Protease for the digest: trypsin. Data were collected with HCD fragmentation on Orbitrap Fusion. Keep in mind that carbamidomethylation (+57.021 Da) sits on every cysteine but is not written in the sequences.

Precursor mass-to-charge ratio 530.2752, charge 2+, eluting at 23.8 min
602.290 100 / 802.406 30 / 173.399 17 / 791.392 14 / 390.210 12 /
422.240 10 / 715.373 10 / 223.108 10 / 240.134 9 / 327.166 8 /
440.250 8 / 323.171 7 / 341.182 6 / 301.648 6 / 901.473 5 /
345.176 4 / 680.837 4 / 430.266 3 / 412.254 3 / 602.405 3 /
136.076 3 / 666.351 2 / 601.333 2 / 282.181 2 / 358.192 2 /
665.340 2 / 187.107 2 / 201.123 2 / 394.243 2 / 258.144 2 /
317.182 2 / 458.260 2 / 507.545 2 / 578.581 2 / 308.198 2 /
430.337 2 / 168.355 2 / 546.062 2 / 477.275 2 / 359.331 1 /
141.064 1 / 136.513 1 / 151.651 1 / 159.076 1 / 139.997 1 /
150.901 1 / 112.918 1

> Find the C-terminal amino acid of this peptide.
The residue is arginine (R).

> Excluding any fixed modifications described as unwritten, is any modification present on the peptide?
Yes. To report: deamidation on N7.

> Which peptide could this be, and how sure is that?
GTVSLPN(deam)GTGR - 0.98

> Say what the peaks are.
b2-H2O 141.064 | b2 159.076 | int. VS 187.107 | int. TV 201.123 | b3-H2O 240.134 | b3 258.144 | y6 2+ 301.648 | a4 317.182 | b4-H2O 327.166 | b4 345.176 | y7 2+ 358.192 | y4 390.210 | a5 430.266 | b5-H2O 440.250 | b5 458.260 | y6 602.290 | y7 715.373 | y8 802.406 | y9 901.473

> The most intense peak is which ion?
m/z 602.290 is y6: the last 6 residues (PNGTGR), charge 1+.

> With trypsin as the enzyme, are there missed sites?
It has none.